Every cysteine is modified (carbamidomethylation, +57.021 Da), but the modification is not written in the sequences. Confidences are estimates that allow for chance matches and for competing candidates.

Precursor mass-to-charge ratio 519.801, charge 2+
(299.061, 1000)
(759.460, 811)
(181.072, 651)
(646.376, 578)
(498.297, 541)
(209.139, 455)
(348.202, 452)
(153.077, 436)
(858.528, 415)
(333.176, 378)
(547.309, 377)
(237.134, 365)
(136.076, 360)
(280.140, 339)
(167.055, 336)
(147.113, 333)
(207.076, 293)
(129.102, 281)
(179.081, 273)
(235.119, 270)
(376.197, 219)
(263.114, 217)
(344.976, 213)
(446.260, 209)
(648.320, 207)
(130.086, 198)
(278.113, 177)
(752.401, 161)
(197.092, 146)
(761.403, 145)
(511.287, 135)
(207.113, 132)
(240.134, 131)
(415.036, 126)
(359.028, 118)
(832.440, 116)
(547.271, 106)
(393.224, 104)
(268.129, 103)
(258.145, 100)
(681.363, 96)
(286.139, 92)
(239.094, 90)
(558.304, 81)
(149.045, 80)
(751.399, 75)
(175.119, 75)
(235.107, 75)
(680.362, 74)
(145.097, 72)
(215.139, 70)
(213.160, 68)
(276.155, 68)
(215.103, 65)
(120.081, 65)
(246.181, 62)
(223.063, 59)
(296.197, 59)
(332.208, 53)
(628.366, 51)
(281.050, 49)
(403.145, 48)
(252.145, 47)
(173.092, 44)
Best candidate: [+43.0058]-HVLVTLGEK
How sure: high, 90%
Other contenders: none
Modifications: carbamylation on the N-terminus
Matched intensity: 40%
Bonds covered: 8 of 8
Source protein: Myosin light polypeptide 6 (MYL6, P60660)
Protein positions: 111-119
Taxon: Homo sapiens
Neutral mass: 1037.587 Da
Order not shown by the fragments: none
Fragment matches: 129.102 [y(1)-H2O] | 130.086 [y(1)-NH3] | 147.113 [y(1)] | 153.077 [a(1)] | 181.072 [b(1)] | 252.145 [a(2)] | 258.145 [y(2)-H2O] | 276.155 [y(2)] | 280.140 [b(2)] | 333.176 [y(3)] | 393.224 [b(3)] | 446.260 [y(4)] | 511.287 [parent-NH3^2] | 547.309 [y(5)] | 628.366 [y(6)-H2O] | 646.376 [y(6)] | 759.460 [y(7)] | 858.528 [y(8)]

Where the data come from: Origin (species): Homo sapiens. Conditions of this sample: strain: LX-2; material: hepatic stellate cells (live-cell labeling); comparison: 10 µM DP-PT probe versus no-probe control. enzyme=trypsin. The fragmentation method was HCD, and the measurements were made on Q Exactive.